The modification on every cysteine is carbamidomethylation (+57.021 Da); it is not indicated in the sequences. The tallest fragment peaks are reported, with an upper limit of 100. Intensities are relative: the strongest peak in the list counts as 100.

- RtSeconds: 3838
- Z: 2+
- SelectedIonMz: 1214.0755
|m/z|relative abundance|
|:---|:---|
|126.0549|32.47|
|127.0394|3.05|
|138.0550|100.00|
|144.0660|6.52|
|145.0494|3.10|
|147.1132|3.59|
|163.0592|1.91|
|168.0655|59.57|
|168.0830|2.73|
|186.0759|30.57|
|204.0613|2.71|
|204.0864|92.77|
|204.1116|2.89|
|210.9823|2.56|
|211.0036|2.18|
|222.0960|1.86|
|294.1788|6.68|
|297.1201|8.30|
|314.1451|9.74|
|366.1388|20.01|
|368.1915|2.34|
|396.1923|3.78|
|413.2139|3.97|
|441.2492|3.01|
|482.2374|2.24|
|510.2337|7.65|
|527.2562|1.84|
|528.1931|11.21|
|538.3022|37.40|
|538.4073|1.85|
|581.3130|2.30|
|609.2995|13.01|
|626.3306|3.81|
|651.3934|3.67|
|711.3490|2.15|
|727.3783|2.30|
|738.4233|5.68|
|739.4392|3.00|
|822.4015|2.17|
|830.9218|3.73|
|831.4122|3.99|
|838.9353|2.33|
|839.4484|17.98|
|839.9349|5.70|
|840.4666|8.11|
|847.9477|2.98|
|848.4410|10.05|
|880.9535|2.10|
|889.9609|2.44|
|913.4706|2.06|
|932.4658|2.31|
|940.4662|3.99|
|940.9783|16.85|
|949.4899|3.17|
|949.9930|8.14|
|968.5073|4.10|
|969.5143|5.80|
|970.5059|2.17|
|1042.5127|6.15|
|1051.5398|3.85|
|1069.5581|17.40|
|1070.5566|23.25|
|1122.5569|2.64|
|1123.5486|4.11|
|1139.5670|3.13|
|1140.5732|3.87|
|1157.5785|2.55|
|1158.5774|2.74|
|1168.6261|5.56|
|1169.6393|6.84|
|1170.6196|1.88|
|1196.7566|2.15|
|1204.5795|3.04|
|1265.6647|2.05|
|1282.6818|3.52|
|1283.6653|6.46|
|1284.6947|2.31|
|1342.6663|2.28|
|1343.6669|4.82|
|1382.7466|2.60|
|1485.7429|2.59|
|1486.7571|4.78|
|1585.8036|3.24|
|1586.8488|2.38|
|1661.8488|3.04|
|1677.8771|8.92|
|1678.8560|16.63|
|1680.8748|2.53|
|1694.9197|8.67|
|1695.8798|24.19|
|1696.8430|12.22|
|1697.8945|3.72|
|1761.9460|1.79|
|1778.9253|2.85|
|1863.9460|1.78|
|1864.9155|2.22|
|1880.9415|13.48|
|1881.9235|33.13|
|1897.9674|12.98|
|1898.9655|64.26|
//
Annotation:
m/z 147.1132: y1+ +K
m/z 294.1788: y2+ +F
m/z 441.2492: y3+ +F
m/z 538.3022: y4+ +P
m/z 651.3934: y5+ +L
m/z 738.4233: y6+ +S
m/z 968.5073: y8+ +ET
m/z 1069.5581: y9+ +T
m/z 1168.6261: y10+ +V
m/z 1282.6818: y11+ +N
m/z 314.1451: b3+ +QGQ
m/z 413.2139: b4+ +V
m/z 527.2562: b5+ +N
m/z 626.3306: b6+ +V
m/z 727.3783: b7+ +T
m/z 1157.5785: b11+
m/z 1051.5398: y9-H2O+
m/z 297.1201: b3-NH3+
m/z 396.1923: b4-NH3+
m/z 510.2337: b5-NH3+
m/z 609.2995: b6-NH3+
m/z 1139.5670: b11-H2O+
m/z 138.0550: oxonium HexNAc fragment
m/z 144.0660: oxonium HexNAc fragment
m/z 168.0655: oxonium HexNAc-2H2O
m/z 186.0759: oxonium HexNAc-H2O
m/z 204.0864: oxonium HexNAc
m/z 366.1388: oxonium HexHexNAc
m/z 528.1931: oxonium Hex2HexNAc
m/z 847.9477: Y0++
m/z 949.4899: Y1++
m/z 1897.9674: Y1+
m/z 949.9930: Y1++ isotope
m/z 969.5143: y8+ isotope
m/z 1070.5566: y9+ isotope
m/z 1140.5732: b11-H2O+ isotope
m/z 1158.5774: b11+ isotope
m/z 1169.6393: y10+ isotope
m/z 1898.9655: Y1+ isotope
Top candidate: QGQVN(HexNAc2Hex2)VTETSLPFFK picked at isotope +2 - fairly high, 90%
PTMs: an N-glycan of composition HexNAc2Hex2 on N5
Calculated monoisotopic mass: 2424.1319 Da
Bonds covered: 11 of 14
From protein: glucan 1,4-alpha-glucosidase (AO090003000321, Q2ULP9)
Protein's organism: Aspergillus oryzae
Observed mass: 2426.136 Da (M+2 peak)

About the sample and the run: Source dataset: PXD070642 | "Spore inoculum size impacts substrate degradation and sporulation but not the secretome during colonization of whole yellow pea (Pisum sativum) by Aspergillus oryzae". Organisms in this study: Lathyrus oleraceus and Aspergillus oryzae RIB40. Sample details: material: aqueous extract of colonized pea; time: 7 days; medium: whole yellow pea (solid-state fermentation). The enzyme used for digestion was trypsin. These spectra were measured on Orbitrap Exploris 480.